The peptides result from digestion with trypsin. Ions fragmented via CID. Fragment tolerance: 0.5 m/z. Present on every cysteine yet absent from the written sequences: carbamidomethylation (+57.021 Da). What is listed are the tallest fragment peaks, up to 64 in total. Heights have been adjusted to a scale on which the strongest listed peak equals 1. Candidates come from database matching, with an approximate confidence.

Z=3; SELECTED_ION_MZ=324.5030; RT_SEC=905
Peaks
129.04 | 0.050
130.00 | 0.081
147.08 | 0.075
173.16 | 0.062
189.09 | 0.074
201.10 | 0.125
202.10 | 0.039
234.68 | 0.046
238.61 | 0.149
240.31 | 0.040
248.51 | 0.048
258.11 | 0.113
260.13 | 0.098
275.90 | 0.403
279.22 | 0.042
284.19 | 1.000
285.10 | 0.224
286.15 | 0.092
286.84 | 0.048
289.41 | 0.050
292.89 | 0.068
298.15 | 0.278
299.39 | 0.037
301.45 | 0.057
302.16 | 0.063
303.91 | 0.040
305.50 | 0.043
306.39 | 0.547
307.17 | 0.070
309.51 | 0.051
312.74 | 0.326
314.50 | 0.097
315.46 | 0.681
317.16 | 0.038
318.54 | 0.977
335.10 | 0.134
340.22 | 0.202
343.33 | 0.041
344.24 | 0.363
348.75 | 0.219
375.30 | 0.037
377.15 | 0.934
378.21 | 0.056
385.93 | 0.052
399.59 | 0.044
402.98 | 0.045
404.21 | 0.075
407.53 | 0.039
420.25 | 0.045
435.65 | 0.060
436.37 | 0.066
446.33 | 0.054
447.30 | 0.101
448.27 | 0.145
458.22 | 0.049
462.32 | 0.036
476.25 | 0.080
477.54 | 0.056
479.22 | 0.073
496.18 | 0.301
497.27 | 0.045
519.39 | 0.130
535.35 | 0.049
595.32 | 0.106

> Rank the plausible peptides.
1. FHPNVTEK (0.99)

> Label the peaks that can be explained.
130.00 y1-NH3; 147.08 y1; 238.61 y4^2; 258.11 y2-H2O; 298.15 b5^2; 318.54 precursor-H2O^3; 335.10 y6-H2O^2; 344.24 y6^2; 348.75 b6^2; 377.15 y3; 378.21 y3 isotope; 476.25 y4; 496.18 b4; 497.27 b4 isotope; 595.32 b5